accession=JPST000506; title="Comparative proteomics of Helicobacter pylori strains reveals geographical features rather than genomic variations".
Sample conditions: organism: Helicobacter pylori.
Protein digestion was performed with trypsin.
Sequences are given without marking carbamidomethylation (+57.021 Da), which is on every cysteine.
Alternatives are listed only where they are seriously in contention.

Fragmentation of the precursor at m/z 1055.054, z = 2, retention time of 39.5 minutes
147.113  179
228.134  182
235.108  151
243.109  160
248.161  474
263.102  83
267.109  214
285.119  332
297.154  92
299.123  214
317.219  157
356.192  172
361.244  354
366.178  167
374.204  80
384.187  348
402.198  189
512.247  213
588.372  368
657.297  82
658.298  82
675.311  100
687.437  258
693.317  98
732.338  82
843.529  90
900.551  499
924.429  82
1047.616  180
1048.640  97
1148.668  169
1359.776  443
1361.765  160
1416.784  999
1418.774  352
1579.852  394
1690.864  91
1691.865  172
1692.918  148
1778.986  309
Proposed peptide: GGTSVQYGPNTFGGVVNIITK
Probability correct: 99%
PTMs: none; Intensity explained: 70%; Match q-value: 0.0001; Neutral mass: 2108.093 Da; Order not fixed by the main ion series: G1-V5, P9-N10, G14-V15, N17-I18
Identified fragments:
147.113  179 y1
228.134  182 internal VQ
235.108  151 unassigned
243.109  160 unassigned
248.161  474 y2
263.102  83 unassigned
267.109  214 unassigned
285.119  332 b4-H2O
297.154  92 unassigned
299.123  214 unassigned
317.219  157 unassigned
356.192  172 unassigned
361.244  354 y3
366.178  167 unassigned
374.204  80 a5
384.187  348 b5-H2O
402.198  189 b5
512.247  213 b6-H2O
588.372  368 y5
657.297  82 unassigned
658.298  82 unassigned
675.311  100 b7-H2O
687.437  258 y6
693.317  98 b7
732.338  82 b8-H2O
843.529  90 y8
900.551  499 y9
924.429  82 unassigned
1047.616  180 y10
1048.640  97 unassigned
1148.668  169 y11
1359.776  443 y13
1361.765  160 unassigned
1416.784  999 y14
1418.774  352 unassigned
1579.852  394 y15
1690.864  91 y16-NH3
1691.865  172 y16-NH3 13C
1692.918  148 unassigned
1778.986  309 unassigned